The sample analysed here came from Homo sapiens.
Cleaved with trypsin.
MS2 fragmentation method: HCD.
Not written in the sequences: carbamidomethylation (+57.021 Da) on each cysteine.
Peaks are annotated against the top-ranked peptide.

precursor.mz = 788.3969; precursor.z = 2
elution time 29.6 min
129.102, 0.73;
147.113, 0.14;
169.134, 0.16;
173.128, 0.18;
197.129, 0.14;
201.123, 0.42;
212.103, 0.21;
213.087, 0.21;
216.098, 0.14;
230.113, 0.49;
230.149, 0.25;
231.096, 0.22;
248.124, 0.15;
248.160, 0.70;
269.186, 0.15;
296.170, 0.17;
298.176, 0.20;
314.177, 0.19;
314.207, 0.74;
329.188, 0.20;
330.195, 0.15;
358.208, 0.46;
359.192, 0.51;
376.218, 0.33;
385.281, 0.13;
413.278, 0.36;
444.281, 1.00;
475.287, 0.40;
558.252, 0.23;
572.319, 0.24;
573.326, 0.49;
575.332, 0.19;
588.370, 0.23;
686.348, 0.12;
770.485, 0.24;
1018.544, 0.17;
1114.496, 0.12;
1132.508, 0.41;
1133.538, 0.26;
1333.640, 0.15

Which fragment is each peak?
147.113 (y1); 248.160 (y2); 444.281 (y4); 1018.544 (y8); 1333.640 (y11); 314.177 (b4); 558.252 (b6); 686.348 (b7); 1132.508 (b10); 129.102 (y1-18); 230.149 (y2-18); 296.170 (b4-18); 1114.496 (b10-18); 298.176 (PVT internal)

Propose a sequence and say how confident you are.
{"GGKAEDKEWMPVTK": "99%"}

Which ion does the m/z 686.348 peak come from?
m/z 686.348 corresponds to b7, i.e. the first 7 residues (GGKAEDK), charge 1+.

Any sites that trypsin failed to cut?
2, after K3 and K7.

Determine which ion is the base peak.
The signal at m/z 444.281 corresponds to y4, namely the last 4 residues (PVTK), charge 1+.

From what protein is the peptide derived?
Small ribosomal subunit protein uS5 (RPS2, P15880), residues 52 to 65.